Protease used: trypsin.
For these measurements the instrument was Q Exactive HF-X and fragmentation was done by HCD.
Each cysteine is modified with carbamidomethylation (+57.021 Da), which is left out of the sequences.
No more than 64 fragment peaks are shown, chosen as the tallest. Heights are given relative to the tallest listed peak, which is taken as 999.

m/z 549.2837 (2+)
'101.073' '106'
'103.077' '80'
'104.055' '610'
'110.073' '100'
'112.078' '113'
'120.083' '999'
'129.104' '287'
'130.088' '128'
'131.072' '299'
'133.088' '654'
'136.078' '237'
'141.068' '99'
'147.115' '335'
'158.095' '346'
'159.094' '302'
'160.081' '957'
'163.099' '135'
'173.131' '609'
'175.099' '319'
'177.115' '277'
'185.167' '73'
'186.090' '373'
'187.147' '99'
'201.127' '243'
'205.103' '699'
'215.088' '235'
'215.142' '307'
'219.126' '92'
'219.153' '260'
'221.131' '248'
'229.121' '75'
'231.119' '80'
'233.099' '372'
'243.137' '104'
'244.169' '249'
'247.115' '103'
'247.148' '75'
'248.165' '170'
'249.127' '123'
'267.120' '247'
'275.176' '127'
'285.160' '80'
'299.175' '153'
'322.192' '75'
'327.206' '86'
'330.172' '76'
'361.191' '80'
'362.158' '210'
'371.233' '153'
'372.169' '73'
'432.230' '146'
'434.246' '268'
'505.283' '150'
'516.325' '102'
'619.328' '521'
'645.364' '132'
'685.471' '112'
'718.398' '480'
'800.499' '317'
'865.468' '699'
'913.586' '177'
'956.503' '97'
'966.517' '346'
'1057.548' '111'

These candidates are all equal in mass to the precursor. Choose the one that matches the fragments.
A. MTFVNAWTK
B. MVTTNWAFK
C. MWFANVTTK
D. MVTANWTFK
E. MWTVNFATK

Option A.

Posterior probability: 99%
Fragment matches: M immonium (104.055), F immonium (120.083), y1-H2O (129.104), y1-NH3 (130.088), y1 (147.115), W immonium (159.094), a2 (205.103), b2-H2O (215.088), int FV-CO (219.153), int TF-CO (221.131), b2 (233.099), int FV (247.148), y2 (248.165), int TF (249.127), int VNA (285.160), int FVN (361.191), b3-H2O (362.158), int NAW (372.169), int FVNA (432.230), y3 (434.246), y4 (505.283), y5 (619.328), y6 (718.398), y7 (865.468), y8 (966.517)
Probable second peptide in the scan: NAIDGGILVVK (2+, m/z 549.84): b2 (186.090), b3 (299.175), y7 (685.471), y8 (800.499), y9 (913.586)